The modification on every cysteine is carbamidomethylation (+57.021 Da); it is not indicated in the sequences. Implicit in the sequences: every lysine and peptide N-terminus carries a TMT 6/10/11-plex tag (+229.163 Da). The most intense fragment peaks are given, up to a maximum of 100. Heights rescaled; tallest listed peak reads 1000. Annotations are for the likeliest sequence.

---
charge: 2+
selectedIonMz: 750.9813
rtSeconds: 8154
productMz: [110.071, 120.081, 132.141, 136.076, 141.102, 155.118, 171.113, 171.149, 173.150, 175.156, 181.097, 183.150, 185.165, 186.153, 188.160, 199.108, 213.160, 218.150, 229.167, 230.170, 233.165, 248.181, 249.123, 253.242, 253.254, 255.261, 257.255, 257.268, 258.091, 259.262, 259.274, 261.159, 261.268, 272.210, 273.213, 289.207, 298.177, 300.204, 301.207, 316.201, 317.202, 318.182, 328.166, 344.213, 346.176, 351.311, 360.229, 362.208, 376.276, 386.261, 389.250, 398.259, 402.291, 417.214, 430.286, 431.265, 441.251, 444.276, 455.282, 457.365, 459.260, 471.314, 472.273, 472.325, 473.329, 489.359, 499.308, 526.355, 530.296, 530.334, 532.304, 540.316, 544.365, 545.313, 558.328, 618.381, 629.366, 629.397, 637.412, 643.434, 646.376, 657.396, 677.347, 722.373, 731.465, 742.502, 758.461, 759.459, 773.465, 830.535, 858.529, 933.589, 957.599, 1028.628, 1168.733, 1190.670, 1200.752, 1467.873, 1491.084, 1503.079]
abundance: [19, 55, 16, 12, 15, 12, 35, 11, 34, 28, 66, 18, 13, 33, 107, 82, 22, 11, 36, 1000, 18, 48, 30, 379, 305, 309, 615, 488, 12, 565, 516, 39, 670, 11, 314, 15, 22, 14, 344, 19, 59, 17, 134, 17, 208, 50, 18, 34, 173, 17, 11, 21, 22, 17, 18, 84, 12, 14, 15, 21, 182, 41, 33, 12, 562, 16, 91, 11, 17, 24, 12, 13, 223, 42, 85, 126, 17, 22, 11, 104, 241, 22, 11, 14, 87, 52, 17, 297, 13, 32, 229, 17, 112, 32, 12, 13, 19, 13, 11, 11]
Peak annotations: y1 = 376.276, y2 = 473.329, y3 = 544.365, y4 = 643.434, y5 = 742.502, y9 = 1200.752, b1 = 301.207, b2 = 398.259, b3 = 499.308, b4 = 646.376, b5 = 759.459, b6 = 858.529, b7 = 957.599, b8 = 1028.628, y3-H2O = 526.355, a1 = 273.213, a3 = 471.314, a4 = 618.381, a5 = 731.465, a6 = 830.535, internal PTF-H2O = 328.166, internal PTF = 346.176, internal FLV = 360.229, internal TFL = 362.208, internal PTFL = 459.260, internal PTFLV = 558.328, internal PTFLVV = 657.396, imm F = 120.081, whole tag = 230.170
Sequences that fit:
- APTFLVVAPK (99%)
PTMs: only the fixed ones | Molecular formula: C67[13C]8H123N13[15N]2O16 | Calculated monoisotopic mass: 1499.9481 Da | Mass error: -0.1 ppm | Share of listed intensity explained: 47% | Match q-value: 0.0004 | Species: Mytilus galloprovincialis | Order not shown by the fragments: none

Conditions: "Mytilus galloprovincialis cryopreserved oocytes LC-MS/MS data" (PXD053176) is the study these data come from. The sample analysed here came from Mytilus galloprovincialis. Conditions of this sample: material: oocytes; multiplexed conditions: seawater control, DMSO 1.5 M, ethylene glycol 1.5 M, each cryoprotectant with flash freezing or monitored slow freezing; fraction: 8. Protease for the digest: trypsin. The spectra were recorded on LTQ Orbitrap Elite.